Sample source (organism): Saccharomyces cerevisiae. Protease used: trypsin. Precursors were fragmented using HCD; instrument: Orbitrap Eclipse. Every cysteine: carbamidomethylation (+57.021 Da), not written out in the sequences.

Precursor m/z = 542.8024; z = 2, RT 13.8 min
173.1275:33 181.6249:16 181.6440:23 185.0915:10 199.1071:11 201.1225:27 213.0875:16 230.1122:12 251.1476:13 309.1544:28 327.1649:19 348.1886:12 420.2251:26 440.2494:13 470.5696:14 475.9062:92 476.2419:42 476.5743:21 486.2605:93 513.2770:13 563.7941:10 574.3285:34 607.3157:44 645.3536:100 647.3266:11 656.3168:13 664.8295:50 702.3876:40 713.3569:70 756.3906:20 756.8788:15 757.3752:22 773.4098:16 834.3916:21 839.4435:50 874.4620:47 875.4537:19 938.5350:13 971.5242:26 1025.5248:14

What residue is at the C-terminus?
It is lysine (K).

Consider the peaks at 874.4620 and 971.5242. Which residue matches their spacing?
Taking the difference yields 97.0622, in agreement with proline (P), residue mass 97.0528.

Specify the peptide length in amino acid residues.
It contains 10 residues.

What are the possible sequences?
  IPTQPTVSNK | confident, 99%

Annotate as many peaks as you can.
309.1544,int(PTQ-18)
327.1649,int(PTQ)
348.1886,y3
440.2494,b4
486.2605,y9^2
645.3536,y6
756.3906,y7-17
773.4098,y7
874.4620,y8
971.5242,y9